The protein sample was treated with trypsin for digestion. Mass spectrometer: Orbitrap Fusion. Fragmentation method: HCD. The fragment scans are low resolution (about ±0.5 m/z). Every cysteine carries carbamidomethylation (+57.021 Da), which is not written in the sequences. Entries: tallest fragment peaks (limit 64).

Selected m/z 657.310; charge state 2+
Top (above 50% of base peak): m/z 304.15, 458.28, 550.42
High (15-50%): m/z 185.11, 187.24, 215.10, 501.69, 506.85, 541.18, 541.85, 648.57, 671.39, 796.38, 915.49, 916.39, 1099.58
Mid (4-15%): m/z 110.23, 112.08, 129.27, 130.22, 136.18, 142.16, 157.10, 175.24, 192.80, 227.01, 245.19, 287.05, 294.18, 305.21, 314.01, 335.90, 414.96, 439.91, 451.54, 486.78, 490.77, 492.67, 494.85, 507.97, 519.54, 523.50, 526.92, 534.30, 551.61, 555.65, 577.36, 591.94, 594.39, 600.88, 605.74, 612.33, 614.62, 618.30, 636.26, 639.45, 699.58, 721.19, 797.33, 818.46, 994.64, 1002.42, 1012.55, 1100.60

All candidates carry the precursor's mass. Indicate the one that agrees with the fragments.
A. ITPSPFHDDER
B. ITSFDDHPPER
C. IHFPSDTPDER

Select A (ITPSPFHDDER). Compare the matched b and y ions: 14 for A, 8 for B and 6 for C.

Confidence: 0.99
Matched peaks: 175.24 y1, 304.15 y2, 534.30 y4, 671.39 y5, 818.46 y6, 915.49 y7, 458.28 y7²⁺, 1002.42 y8, 501.69 y8²⁺, 1099.58 y9, 550.42 y9²⁺, 600.88 y10²⁺, 215.10 b2, 157.10 y1-H2O, 294.18 b3-H2O, 187.24 a2, 648.57 prec-H2O²⁺, 110.23 Imm-H, 916.39 y7 M+1, 1100.60 y9 M+1